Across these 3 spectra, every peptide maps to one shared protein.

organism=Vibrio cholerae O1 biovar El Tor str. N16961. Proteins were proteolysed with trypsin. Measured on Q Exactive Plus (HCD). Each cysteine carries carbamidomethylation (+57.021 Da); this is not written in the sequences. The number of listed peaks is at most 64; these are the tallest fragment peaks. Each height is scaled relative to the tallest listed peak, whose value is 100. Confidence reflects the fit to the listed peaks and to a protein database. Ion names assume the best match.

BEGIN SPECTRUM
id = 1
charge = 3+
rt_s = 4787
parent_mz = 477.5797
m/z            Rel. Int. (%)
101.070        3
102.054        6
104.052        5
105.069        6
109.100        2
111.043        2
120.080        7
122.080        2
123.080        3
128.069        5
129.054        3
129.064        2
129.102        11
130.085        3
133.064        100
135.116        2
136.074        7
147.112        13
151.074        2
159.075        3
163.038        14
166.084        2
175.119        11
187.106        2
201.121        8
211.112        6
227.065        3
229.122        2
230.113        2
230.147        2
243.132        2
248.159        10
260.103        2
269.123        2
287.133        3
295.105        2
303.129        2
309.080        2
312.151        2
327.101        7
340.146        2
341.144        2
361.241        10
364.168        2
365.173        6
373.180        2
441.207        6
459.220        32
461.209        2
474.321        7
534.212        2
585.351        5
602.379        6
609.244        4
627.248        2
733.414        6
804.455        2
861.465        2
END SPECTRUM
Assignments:
- y1+, 147.112
- y2+, 248.159
- y3+, 361.241
- y4+, 474.321
- y5+, 602.379
- y6+, 733.414
- y7+, 804.455
- y8+, 861.465
- b2+, 227.065
- b3+, 340.146
- b6+, 627.248
- y1-H2O+, 129.102
- y1-NH3+, 130.085
- y2-H2O+, 230.147
- y5-NH3+, 585.351
- b6-H2O+, 609.244
- a3+, 312.151
- int. TGA, 230.113
- int. GAM, 260.103
- imm. Q, 101.070
- imm. E, 102.054
- imm. M, 104.052
Best hit: [Gln->pyro-Glu]-QDLETGAMQILTK (very strong)

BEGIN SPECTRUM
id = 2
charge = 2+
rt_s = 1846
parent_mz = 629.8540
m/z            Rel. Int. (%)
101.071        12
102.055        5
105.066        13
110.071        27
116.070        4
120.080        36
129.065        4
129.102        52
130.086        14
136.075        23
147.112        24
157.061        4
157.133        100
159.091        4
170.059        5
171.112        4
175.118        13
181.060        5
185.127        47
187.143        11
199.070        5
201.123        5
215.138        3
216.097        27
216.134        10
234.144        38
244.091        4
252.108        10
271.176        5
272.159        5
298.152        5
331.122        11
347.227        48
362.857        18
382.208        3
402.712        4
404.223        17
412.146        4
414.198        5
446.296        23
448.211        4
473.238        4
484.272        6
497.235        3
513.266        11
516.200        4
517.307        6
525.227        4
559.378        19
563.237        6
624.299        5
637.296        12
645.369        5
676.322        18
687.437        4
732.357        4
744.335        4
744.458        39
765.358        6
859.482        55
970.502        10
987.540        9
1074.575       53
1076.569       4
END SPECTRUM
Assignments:
- y1+, 147.112
- y2+, 234.144
- y3+, 347.227
- y4+, 446.296
- y5+, 559.378
- y6+, 687.437
- y7+, 744.458
- y8+, 859.482
- y9+, 987.540
- y10+, 1074.575
- b2+, 185.127
- b3+, 272.159
- y1-H2O+, 129.102
- y1-NH3+, 130.086
- y2-H2O+, 216.134
- b4-H2O+, 382.208
- b5-H2O+, 497.235
- a2+, 157.133
- int. LS, 201.123
- int. SQ, 216.097
- int. QD, 244.091
- int. SQD, 331.122
- int. DGQL, 414.198
- imm. Q, 101.071
Best hit: ALSQDGQLVLSK (very strong)

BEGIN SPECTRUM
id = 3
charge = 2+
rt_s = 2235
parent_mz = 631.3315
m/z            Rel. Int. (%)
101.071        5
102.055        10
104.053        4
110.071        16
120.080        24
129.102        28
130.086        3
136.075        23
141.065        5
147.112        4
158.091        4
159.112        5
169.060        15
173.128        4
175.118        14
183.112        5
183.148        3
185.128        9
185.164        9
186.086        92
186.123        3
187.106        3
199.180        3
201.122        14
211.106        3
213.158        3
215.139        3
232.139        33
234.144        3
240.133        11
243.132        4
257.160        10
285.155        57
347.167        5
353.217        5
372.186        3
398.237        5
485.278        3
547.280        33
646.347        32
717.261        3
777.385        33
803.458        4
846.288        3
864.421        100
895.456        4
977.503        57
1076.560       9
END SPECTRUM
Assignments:
- y1+, 175.118
- y2+, 232.139
- y3+, 347.167
- y5+, 547.280
- y6+, 646.347
- y7+, 777.385
- y8+, 864.421
- y9+, 977.503
- b2+, 186.086
- b3+, 285.155
- b4+, 398.237
- b2-NH3+, 169.060
- a2+, 158.091
- a3+, 257.160
- int. VS-CO, 159.112
- int. LS-CO, 173.128
- int. LS-H2O, 183.112
- int. VL-CO, 185.164
- int. VS, 187.106
- int. LS, 201.122
- int. VL, 213.158
- imm. M, 104.053
Best hit: ANVLSMVSIDGR (very strong)

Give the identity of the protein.
Tol-Pal system protein TolB (tolB, Q9KR11).

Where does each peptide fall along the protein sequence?
ALSQDGQLVLSK (134-145), QDLETGAMQILTK (381-393), ANVLSMVSIDGR (418-429).

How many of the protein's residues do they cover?
That is 37 of 450 residues, so 8%.